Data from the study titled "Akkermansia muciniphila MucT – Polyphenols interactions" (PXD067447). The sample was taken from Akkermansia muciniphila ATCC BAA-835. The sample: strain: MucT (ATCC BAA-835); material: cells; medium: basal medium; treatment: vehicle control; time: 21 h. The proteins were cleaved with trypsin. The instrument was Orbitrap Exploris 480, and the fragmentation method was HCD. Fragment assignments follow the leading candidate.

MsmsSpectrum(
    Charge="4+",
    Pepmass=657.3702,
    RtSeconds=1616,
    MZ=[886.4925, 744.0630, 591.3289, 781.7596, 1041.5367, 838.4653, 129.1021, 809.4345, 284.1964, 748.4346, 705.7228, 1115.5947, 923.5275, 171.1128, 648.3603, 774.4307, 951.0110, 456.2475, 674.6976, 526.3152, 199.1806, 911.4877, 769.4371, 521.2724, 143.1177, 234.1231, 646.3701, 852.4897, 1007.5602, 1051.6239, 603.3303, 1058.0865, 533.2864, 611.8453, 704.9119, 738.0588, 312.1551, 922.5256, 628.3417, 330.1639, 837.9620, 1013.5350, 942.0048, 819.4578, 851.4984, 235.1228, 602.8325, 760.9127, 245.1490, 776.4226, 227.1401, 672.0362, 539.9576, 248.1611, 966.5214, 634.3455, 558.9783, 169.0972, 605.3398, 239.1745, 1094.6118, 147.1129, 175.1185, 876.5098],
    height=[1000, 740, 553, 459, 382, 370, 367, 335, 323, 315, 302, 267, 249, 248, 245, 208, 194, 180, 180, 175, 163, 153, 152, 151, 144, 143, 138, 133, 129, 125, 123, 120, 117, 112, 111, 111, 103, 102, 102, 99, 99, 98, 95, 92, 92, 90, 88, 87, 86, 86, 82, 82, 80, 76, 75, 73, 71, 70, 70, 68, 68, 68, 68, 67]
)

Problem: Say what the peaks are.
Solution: y(1) +R = 175.1185, y(5) = 533.2864, y(6) +I = 646.3701, y(7) +Q = 774.4307, y(8) +H = 911.4877, y(8)++ = 456.2475, y(12)++ = 704.9119, y(13)++ +E = 769.4371, y(14)++ +H = 837.9620, y(14)+++ = 558.9783, y(15)++ +P = 886.4925, y(15)+++ = 591.3289, y(16)++ +E = 951.0110, y(16)+++ = 634.3455, y(17)++ +L = 1007.5602, y(17)+++ = 672.0362, y(18)++ +T = 1058.0865, y(18)+++ = 705.7228, y(19)++ +D = 1115.5947, y(19)+++ = 744.0630, y(20)+++ +I = 781.7596, y(21)+++ +L = 819.4578, y(22)+++ +G = 838.4653, b(2) +IG = 171.1128, b(3) +L = 284.1964, y(13)-NH3++ = 760.9127, y(16)-H2O++ = 942.0048, a(2) = 143.1177, int IDT-H2O = 312.1551, int IDT = 330.1639, int PHELK = 605.3398

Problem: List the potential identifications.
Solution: IGLIDTLEPHELKQKHQIAGMVR
Certainty: 0.99

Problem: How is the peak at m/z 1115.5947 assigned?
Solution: Peak m/z 1115.5947 -> y(19)++: the last 19 residues (DTLEPHELKQKHQIAGMVR), charge 2+.